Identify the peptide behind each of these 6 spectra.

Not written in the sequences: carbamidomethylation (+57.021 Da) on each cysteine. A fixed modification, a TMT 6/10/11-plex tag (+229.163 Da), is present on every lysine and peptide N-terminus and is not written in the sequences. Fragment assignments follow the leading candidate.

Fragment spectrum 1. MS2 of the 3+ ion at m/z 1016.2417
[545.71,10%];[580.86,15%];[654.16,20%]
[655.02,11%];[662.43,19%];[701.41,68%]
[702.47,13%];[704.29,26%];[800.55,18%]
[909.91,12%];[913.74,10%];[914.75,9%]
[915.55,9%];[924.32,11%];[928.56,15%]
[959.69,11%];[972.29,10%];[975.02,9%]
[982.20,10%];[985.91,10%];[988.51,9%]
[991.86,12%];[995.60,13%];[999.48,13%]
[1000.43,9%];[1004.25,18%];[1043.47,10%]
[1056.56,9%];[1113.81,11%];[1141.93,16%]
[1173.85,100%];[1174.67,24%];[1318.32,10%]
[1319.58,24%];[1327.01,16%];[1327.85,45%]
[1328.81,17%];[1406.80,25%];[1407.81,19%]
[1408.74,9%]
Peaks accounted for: 701.41 y4; 702.47 y4 iso1; 800.55 y5 or b5; 909.91 y15^2; 913.74 b6; 928.56 y6; 999.48 y7; 1000.43 y7 iso1; 1113.81 b8; 1173.85 b20^2
Peptide: LSLEQLSLDLYQGTGSLAQVPLDK
Assignment confidence: good
Also possible: none in contention
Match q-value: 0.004
Order not shown by the fragments: L1-L6, S7-L8, L10-L17, Q19-V20, P21-K24

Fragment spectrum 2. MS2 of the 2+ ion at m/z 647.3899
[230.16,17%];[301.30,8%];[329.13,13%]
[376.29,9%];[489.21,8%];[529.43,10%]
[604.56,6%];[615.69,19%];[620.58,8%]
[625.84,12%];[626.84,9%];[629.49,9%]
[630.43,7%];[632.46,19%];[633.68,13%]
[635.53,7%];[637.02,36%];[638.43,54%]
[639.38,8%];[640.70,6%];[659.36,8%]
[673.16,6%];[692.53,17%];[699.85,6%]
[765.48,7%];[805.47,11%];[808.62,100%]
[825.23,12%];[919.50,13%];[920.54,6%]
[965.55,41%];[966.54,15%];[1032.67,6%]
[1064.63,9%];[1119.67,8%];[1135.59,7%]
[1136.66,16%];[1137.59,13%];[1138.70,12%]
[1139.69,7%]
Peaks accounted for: 301.30 a1; 329.13 b1; 489.21 y4; 529.43 b3; 638.43 p-18^2; 692.53 b4; 765.48 y6; 805.47 b5; 919.50 b6; 920.54 b6 iso1; 965.55 y8; 966.54 y8 iso1; 1032.67 b7; 1119.67 b8
Peptide: VSLYLNLSR
Assignment confidence: firm
Also possible: none in contention
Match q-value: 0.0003
Order not shown by the fragments: S2-L3

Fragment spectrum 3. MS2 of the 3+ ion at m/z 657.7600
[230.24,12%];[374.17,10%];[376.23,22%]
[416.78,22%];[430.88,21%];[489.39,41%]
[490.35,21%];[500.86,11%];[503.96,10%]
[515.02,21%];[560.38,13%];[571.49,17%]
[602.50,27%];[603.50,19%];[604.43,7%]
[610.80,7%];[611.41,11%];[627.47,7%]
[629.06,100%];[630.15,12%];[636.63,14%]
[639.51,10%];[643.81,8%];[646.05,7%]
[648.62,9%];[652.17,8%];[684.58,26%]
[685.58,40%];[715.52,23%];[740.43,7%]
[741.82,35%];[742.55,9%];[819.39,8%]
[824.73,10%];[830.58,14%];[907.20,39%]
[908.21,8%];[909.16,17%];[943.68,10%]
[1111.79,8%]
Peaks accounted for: 374.17 b2^2; 376.23 y1; 430.88 b3^2; 489.39 y2; 515.02 b5^2; 571.49 b6^2; 602.50 y3; 629.06 b7^2; 652.17 p-18^3; 685.58 b8^2; 715.52 y4; 741.82 b9^2; 830.58 y5; 943.68 y6; 1111.79 y8
Peptide: CKIPALDLLIK
Assignment confidence: firm
Also possible: none in contention
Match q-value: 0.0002
Order not shown by the fragments: C1-K2, P4-A5

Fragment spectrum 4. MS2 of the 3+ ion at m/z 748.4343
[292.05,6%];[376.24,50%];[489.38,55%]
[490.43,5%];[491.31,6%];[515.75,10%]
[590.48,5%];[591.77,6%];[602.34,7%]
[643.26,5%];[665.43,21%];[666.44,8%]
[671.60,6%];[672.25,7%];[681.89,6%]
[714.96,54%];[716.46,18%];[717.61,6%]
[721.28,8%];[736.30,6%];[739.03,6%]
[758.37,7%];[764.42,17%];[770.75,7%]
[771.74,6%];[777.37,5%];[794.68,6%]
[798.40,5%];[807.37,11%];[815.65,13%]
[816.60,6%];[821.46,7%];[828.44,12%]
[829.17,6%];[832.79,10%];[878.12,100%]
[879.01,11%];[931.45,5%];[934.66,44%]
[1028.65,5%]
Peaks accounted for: 376.24 y1; 489.38 y2; 490.43 y2 iso1; 515.75 b8^2; 602.34 y3; 665.43 b11^2; 714.96 b12^2; 716.46 y4; 717.61 y4 iso1; 764.42 b13^2; 815.65 y5; 816.60 y5 iso1; 821.46 b14^2; 828.44 y13^2; 878.12 b15^2; 931.45 b7; 934.66 b16^2
Peptide: TAADDDLVADLVVNILK
Assignment confidence: firm
Also possible: none in contention
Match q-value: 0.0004
Order not shown by the fragments: T1-D4, D5-L7, A9-L11

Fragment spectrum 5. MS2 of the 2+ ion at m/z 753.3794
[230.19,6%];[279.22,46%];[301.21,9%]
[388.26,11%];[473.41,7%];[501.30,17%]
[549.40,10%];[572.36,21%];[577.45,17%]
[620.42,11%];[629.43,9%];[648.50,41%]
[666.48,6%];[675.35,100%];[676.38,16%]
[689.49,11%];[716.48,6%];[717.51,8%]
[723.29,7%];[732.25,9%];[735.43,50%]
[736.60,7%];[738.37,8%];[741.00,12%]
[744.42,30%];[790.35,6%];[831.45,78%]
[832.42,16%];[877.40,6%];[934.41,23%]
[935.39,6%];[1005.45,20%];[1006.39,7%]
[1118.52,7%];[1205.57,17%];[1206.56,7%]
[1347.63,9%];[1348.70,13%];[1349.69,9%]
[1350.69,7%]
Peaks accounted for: 301.21 b1; 388.26 b2; 473.41 a3; 501.30 b3; 572.36 b4; 629.43 b5; 675.35 y9; 676.38 y9 iso1; 716.48 b6; 744.42 p-18^2; 790.35 y10; 831.45 b7; 832.42 b7 iso1; 877.40 y11; 934.41 y12; 935.39 y12 iso1; 1005.45 y13; 1006.39 y13 iso1; 1118.52 y14; 1205.57 y15; 1206.56 y15 iso1
Peptide: ASLAGSDGGGGGGSAR
Assignment confidence: good
Also possible: none in contention
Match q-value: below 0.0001
Order not shown by the fragments: G8-R16

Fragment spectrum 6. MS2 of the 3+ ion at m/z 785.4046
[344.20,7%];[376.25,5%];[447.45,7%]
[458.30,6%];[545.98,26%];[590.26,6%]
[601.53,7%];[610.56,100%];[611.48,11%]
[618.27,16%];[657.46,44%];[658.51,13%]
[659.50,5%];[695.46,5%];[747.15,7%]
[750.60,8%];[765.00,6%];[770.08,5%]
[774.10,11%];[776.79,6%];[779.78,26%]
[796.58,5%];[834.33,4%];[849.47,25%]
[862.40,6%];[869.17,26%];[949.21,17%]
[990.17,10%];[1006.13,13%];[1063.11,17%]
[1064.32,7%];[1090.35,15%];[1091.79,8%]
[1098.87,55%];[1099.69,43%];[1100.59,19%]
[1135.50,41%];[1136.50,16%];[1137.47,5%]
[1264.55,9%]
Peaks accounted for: 344.20 b1; 376.25 y1; 447.45 y2; 458.30 b2; 545.98 y7^2; 590.26 a3; 601.53 y8-18^2; 610.56 y8^2; 618.27 b3; 657.46 y4; 658.51 y4 iso1; 747.15 y11^2; 779.78 p-18^3; 796.58 y5-17; 834.33 a5; 849.47 b12^2; 862.40 b5; 869.17 y13^2; 949.21 y14^2; 990.17 b15^2; 1006.13 y15^2; 1135.50 b8; 1136.50 b8 iso1; 1264.55 b9
Peptide: NNCPFSADENYRPLAK
Assignment confidence: firm
Also possible: none in contention
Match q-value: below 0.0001
Order not shown by the fragments: P4-F5, S6-D8, N10-R12, P13-L14

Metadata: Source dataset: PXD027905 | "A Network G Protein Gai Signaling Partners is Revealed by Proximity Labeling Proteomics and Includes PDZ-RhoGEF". Sampled organism(s): Homo sapiens. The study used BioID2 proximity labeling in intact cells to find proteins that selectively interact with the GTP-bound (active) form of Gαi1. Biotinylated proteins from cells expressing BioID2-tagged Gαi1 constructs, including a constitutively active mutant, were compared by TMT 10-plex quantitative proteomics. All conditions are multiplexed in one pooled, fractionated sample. Proteins were cut into peptides with trypsin. Run on Orbitrap Fusion, fragmented with CID. Expect fragment mass errors of up to 0.5 m/z.